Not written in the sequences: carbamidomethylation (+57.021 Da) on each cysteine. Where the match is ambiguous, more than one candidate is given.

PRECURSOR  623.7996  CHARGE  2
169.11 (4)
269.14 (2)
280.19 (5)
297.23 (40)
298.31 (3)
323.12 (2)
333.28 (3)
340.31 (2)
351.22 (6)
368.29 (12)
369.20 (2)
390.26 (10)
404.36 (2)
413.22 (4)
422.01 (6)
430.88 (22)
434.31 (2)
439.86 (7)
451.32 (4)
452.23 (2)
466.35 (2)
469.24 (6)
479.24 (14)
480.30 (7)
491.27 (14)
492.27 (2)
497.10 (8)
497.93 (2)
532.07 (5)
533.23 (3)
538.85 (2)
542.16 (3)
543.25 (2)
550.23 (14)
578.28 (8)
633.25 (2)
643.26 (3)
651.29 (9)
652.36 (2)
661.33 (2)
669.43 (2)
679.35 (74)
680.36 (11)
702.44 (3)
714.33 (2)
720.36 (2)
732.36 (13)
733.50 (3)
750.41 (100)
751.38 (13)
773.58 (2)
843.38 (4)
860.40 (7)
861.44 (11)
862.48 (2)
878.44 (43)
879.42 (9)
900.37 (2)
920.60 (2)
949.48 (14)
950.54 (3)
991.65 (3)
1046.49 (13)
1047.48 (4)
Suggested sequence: EAPAQATSTGGEK
Reliability: secure
Modified residues: none
Monoisotopic mass: 1245.5837 Da
Matched intensity: 77%
Backbone bonds with an ion: 9 of 12
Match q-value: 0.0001
Protein's organism: Bdellovibrio bacteriovorus
Residues whose order the peaks leave open: E1-A2, G11-K13
Marked peaks:
b3-H2O 280.19
y3 333.28
b4-H2O 351.22
y4 390.26
y9-H2O++ 430.88
y9++ 439.86
a5 469.24
b5-H2O 479.24
y5 491.27
y5 iso1 492.27
b5 497.10
b5 iso1 497.93
b6-H2O or y12-H2O++ 550.23
y6 578.28
b7-H2O 651.29
y7-H2O 661.33
b7 669.43
y7 679.35
y7 iso1 680.36
y8-H2O 732.36
y8-H2O iso1 733.50
y8 750.41
y8 iso1 751.38
y9-H2O 860.40
y9-NH3 861.44
y9-NH3 iso1 862.48
y9 878.44
y9 iso1 879.42
y10 949.48
y10 iso1 950.54
y11 1046.49
y11 iso1 1047.48

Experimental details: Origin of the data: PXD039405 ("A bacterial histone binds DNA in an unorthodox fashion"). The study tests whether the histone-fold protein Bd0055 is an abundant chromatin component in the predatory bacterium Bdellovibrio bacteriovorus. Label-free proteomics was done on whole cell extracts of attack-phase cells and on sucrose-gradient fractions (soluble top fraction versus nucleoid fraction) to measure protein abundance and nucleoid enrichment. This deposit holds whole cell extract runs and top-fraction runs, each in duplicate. Recorded for this sample: organism: Bdellovibrio bacteriovorus; material: cells; extract: sucrose gradient top fraction (soluble cytosolic proteins); method: LTQ Orbitrap Velos, CID, 120 min stepped gradient. The sample was digested using trypsin. Fragmentation = CID. MS2 resolution: low (0.5 m/z tolerance).